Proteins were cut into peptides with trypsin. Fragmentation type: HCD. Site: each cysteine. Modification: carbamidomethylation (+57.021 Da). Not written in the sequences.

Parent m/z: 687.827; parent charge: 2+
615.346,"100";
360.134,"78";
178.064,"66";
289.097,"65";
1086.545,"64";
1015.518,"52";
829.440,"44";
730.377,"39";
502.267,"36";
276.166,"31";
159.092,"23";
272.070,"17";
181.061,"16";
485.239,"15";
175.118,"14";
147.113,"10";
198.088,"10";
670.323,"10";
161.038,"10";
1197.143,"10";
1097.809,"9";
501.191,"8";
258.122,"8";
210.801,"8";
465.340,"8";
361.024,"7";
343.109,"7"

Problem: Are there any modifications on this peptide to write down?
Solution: Negative.

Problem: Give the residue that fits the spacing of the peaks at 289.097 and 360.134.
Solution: Observed 71.037, residue mass 71.037, matched to alanine (A).

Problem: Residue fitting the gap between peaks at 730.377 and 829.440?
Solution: Taking the difference yields 99.063, in agreement with valine (V), residue mass 99.068.

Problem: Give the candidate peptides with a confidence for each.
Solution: CQAWVDLPETR
Assignment confidence: 99%

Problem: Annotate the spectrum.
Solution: 159.092 is imm W, 175.118 is y1, 258.122 is AW internal, 272.070 is b2-NH3, 276.166 is y2, 289.097 is b2, 343.109 is b3-NH3, 360.134 is b3, 485.239 is y4-NH3, 502.267 is y4, 615.346 is y5, 730.377 is y6, 829.440 is y7, 1015.518 is y8, 1086.545 is y9

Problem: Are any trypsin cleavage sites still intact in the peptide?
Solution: Zero missed sites.

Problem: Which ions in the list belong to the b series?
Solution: b2 and b3.